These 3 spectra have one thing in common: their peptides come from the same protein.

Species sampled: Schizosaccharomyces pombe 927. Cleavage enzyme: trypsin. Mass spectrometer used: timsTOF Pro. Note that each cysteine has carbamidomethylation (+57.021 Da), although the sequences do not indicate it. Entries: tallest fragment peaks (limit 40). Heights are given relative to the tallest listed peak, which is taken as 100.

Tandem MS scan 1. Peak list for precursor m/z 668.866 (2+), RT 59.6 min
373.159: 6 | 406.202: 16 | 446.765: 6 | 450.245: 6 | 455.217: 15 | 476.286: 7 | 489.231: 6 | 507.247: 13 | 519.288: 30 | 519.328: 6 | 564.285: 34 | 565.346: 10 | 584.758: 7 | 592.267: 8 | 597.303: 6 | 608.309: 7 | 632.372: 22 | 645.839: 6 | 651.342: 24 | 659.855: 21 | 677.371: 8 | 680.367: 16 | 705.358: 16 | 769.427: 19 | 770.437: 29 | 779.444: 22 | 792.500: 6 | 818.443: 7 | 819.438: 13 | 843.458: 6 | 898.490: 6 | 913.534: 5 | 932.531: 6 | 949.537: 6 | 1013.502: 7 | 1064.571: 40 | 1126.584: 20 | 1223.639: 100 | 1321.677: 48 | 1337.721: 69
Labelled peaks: 406.202 -> y_4; 519.288 -> y_5 +I; 632.372 -> y_6 +L; 769.427 -> y_7 +H; 898.490 -> y_8 +E; 1013.502 -> y_9 +D; 507.247 -> y_9^2; 1126.584 -> y_10 +L; 1223.639 -> y_11 +P; 705.358 -> b_6; 818.443 -> b_7 +L; 659.855 -> parent-H2O^2
Proposed peptide: LPLDEHLIGSSR, firm, 99%

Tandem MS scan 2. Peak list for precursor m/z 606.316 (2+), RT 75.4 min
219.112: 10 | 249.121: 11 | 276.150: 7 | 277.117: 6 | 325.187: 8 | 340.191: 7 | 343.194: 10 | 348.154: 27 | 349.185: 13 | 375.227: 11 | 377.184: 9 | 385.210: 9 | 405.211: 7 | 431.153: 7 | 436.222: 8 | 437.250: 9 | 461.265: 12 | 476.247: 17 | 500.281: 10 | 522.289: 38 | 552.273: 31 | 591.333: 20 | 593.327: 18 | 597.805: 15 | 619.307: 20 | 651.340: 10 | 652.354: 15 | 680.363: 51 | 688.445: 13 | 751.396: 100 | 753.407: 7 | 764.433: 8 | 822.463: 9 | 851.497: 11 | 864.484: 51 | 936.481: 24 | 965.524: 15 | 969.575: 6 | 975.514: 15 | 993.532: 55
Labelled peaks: 276.150 -> y_2 +EK; 375.227 -> y_3 +V; 522.289 -> y_4 +F; 593.327 -> y_5 +A; 680.363 -> y_6 +S; 751.396 -> y_7 +A; 864.484 -> y_8 +I; 993.532 -> y_9 +E; 219.112 -> b_2 +AF; 348.154 -> b_3 +E; 619.307 -> b_6 +IAS; 936.481 -> b_9 +AFV; 975.514 -> y_9-H2O; 597.805 -> parent-NH3^2; 249.121 -> internal FE-CO; 277.117 -> internal FE; 343.194 -> internal IASA; 377.184 -> internal ASAF; 405.211 -> internal SAFV
Proposed peptide: AFEIASAFVEK, firm, 99%

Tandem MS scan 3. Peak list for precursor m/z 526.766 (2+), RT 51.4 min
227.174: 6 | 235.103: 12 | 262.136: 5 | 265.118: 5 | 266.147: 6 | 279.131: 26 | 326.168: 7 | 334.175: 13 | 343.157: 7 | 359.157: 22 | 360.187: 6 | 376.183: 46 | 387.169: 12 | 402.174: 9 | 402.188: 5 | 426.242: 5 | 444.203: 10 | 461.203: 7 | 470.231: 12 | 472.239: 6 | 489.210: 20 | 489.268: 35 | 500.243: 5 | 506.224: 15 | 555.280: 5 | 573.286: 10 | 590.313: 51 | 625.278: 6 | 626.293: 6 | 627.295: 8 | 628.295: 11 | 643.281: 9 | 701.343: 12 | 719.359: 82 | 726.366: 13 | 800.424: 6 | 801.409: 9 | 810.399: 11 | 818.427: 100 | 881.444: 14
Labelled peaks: 262.136 -> y_2 +DK; 376.183 -> y_3 +N; 489.268 -> y_4 +L; 590.313 -> y_5 +T; 719.359 -> y_6 +E; 360.187 -> y_6^2; 818.427 -> y_7 +V; 235.103 -> b_2 +SF; 334.175 -> b_3 +V; 359.157 -> y_3-NH3; 472.239 -> y_4-NH3; 573.286 -> y_5-NH3; 701.343 -> y_6-H2O; 800.424 -> y_7-H2O; 801.409 -> y_7-NH3
Proposed peptide: SFVETLNDK, firm, 99%

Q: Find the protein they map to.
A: Alkaline phosphatase (SPBC14F5.13c, O60109).

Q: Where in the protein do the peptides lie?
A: SFVETLNDK (80-88), LPLDEHLIGSSR (93-104), AFEIASAFVEK (332-342).

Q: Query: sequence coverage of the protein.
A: A total of 32 of 532 residues (6%).